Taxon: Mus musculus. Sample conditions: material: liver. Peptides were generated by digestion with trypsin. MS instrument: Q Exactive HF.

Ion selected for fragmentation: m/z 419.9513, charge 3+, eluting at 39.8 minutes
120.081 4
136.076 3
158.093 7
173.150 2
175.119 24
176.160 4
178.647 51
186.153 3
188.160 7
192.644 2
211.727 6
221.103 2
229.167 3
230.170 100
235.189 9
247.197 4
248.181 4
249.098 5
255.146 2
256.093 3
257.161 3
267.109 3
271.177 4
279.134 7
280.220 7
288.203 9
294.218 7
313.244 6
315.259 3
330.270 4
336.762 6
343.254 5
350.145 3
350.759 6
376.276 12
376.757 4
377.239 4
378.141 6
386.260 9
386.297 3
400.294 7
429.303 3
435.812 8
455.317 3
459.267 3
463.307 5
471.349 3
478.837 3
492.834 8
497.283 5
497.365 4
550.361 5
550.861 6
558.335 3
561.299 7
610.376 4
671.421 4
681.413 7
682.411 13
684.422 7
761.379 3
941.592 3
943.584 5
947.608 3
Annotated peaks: 175.119 -> y1 +R | 459.267 -> y4 +ANV | 558.335 -> y5 +V | 671.421 -> y6 +L | 294.218 -> b1^2 +(+229.16)-K(+229.16) | 350.759 -> b2^2 +L | 400.294 -> b3^2 +V | 435.812 -> b4^2 +A | 492.834 -> b5^2 +N | 158.093 -> y1-NH3 | 257.161 -> y2-NH3 | 230.170 -> tag ion
What it could be:
* (+229.16)-K(+229.16)LVANVR (confidence 0.99)
Mods: a TMT 6/10/11-plex tag on the N-terminus and a TMT 6/10/11-plex tag on K1; Molecular formula: C51[13C]8H106N14[15N]2O13; Mass error: -1.1 ppm; Share of listed intensity explained: 38%; Bond coverage: 6 of 6; Protein match: Long-chain fatty acid transport protein 5 (Slc27a5, Q4LDG0); Protein positions: 517-523; Species: Mus musculus; Neutral mass: 1256.832 Da; Order not shown by the fragments: none